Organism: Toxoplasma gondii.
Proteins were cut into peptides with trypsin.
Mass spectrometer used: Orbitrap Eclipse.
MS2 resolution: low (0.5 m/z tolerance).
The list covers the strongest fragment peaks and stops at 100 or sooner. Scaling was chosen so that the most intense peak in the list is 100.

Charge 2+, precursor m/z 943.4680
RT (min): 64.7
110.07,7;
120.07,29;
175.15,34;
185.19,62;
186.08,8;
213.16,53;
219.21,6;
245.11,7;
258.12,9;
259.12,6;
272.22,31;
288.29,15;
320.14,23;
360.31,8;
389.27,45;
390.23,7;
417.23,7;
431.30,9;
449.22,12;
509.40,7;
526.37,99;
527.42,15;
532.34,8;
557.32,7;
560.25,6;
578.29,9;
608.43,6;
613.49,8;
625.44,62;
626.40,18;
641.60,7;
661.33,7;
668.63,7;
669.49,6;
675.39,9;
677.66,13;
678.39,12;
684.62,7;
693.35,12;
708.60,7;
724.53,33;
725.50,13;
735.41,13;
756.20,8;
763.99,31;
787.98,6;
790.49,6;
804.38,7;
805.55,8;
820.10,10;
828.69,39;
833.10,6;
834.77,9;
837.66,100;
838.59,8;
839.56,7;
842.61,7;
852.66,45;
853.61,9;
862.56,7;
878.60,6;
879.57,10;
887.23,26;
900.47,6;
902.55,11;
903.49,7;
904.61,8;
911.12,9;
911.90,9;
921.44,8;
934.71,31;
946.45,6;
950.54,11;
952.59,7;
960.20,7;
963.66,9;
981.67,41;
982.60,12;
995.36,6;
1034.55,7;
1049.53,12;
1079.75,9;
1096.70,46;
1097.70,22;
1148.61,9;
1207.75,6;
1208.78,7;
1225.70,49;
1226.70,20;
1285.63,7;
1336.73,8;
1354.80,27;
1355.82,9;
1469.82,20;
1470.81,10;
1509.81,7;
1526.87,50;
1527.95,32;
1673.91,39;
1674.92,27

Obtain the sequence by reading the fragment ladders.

Charge 2+ and m/z 943.4680 put the neutral mass of the precursor at 1884.921 Da.

The y series is read from the C-terminus and starts from water plus a proton (19.018):
y1 175.15: +156.13 = R
y2 288.29: +113.14 = L/I
y3 389.27: +100.98 = T
y4 526.37: +137.10 = H
y5 625.44: +99.07 = V
y6 724.53: +99.09 = V
y7 852.66: +128.13 = K/Q
y8 981.67: +129.01 = E
y9 1096.70: +115.03 = D
y10 1225.70: +129.00 = E
y11 1354.80: +129.10 = E
y12 1469.82: +115.02 = D
y13 1526.87: +57.05 = G
y14 1673.91: +147.04 = F
Subtract the last y ion from the whole peptide (MH+): 212.02 = a gap that fits D + P, or L/I + V (order open)

b series (read from the N-terminus; start 1.007, a proton):
b2 213.16: +212.15 = a gap that fits D + P, or L/I + V (order open)
b3 360.31: +147.15 = F
b4 417.23: +56.92 = G
b5 532.34: +115.11 = D
b6 661.33: +128.99 = E
b7 790.49: +129.16 = E
b9 1034.55: +244.06 = a gap that fits D + E, or F + P, or L/I + M, or M(+15.99) + P (order open)

Partial sequence: <gap 212.15>FGDEEDE(K/Q)VVHTLR. I and L are not distinguished.

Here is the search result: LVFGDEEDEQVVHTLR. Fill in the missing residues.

Gap 212.15 -> LV (212.152)
Total: 1884.922 Da calculated, 1884.921 Da from the precursor.

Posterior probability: 99%
Assignments:
175.15	y1
288.29	y2
389.27	y3
526.37	y4
625.44	y5
724.53	y6
852.66	y7
981.67	y8
1096.70	y9
1225.70	y10
613.49	y10^2
1354.80	y11
1469.82	y12
735.41	y12^2
1526.87	y13
763.99	y13^2
1673.91	y14
837.66	y14^2
887.23	y15^2
213.16	b2
360.31	b3
417.23	b4
532.34	b5
661.33	b6
790.49	b7
1034.55	b9
509.40	y4-NH3
608.43	y5-NH3
963.66	y8-H2O
1207.75	y10-H2O
1208.78	y10-NH3
1336.73	y11-H2O
1509.81	y13-NH3
185.19	a2
934.71	precursor-H2O^2
110.07	immonium H
120.07	immonium F
390.23	y3 isotope
527.42	y4 isotope
626.40	y5 isotope
725.50	y6 isotope
853.61	y7 isotope
982.60	y8 isotope
1097.70	y9 isotope
1226.70	y10 isotope
1355.82	y11 isotope
1470.81	y12 isotope
1527.95	y13 isotope
1674.92	y14 isotope